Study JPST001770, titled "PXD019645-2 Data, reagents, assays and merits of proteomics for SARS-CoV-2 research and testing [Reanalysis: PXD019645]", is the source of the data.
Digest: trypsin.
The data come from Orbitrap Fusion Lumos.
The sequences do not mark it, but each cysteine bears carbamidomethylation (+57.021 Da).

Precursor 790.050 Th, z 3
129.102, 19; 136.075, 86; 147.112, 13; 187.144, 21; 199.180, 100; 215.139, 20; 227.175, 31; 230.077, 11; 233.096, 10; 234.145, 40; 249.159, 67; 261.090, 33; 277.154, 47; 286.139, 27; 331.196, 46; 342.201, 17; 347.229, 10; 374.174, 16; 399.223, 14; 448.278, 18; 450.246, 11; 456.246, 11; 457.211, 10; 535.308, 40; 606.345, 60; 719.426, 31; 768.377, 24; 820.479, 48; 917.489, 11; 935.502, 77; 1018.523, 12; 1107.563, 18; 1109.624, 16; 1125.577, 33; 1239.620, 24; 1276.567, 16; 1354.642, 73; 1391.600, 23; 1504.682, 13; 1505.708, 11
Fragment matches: 147.112 (y1), 234.145 (y2), 331.196 (y3), 768.377 (y6), 1276.567 (y10), 1391.600 (y11), 1504.682 (y12), 277.154 (b2), 129.102 (y1-H2O), 450.246 (y4-H2O), 249.159 (a2), 342.201 (LID internal), 374.174 (LME internal), 136.075 (immonium Y)
Likeliest peptide: YLMELTLIDYDMVHYHPSK - fairly high
PTMs: none | Intensity explained: 36% | Cleavages seen: 8 of 18 | Neutral mass: 2367.128 Da | Stretches of unproven order: Y1-L2, M3-L7, Y10-V13, H14-H16